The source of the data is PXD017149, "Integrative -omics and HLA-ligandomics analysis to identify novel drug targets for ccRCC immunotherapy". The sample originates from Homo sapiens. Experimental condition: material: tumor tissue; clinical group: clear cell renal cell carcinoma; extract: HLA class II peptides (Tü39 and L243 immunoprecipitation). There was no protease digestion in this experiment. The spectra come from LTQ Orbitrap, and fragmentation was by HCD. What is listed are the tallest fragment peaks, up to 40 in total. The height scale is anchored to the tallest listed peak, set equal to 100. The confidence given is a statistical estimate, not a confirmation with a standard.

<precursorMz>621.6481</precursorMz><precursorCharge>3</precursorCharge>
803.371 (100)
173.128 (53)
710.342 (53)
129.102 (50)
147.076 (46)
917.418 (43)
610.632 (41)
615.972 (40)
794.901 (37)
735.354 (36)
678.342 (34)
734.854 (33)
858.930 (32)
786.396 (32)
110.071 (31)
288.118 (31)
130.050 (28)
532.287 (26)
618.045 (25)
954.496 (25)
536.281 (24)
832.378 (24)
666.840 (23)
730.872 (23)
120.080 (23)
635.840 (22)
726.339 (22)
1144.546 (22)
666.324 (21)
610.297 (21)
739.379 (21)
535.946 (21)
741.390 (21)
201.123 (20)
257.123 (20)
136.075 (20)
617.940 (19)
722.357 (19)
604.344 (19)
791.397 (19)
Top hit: (-17.03)-QAVLHMEQRKQQQQQ
Assignment confidence: secure, 99%
Modified residues: cyclisation to pyroglutamate on the N-terminus | Chemical formula: C77H127N27O25S | Precursor error: +0.4 ppm | Explained intensity: 42% | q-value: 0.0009 | Order not fixed by the main ion series: Q1-V3, M6-E7, Q8-Q11
Assignments:
803.371 (100) = ?
173.128 (53) = ?
710.342 (53) = ?
129.102 (50) = ?
147.076 (46) = y1
917.418 (43) = ?
610.632 (41) = ?
615.972 (40) = parent-NH3^3
794.901 (37) = b13^2
735.354 (36) = y11^2 M+1
678.342 (34) = ?
734.854 (33) = y11^2
858.930 (32) = b14^2
786.396 (32) = b13-NH3^2
110.071 (31) = imm(H)
288.118 (31) = ?
130.050 (28) = y1-NH3
532.287 (26) = b5
618.045 (25) = ?
954.496 (25) = ?
536.281 (24) = y8^2
832.378 (24) = ?
666.840 (23) = b11^2
730.872 (23) = b12^2
120.080 (23) = ?
635.840 (22) = ?
726.339 (22) = y11-NH3^2
1144.546 (22) = ?
666.324 (21) = y10^2
610.297 (21) = ?
739.379 (21) = ?
535.946 (21) = ?
741.390 (21) = ?
201.123 (20) = ?
257.123 (20) = y2-H2O
136.075 (20) = ?
617.940 (19) = ?
722.357 (19) = b12-NH3^2
604.344 (19) = ?
791.397 (19) = y12^2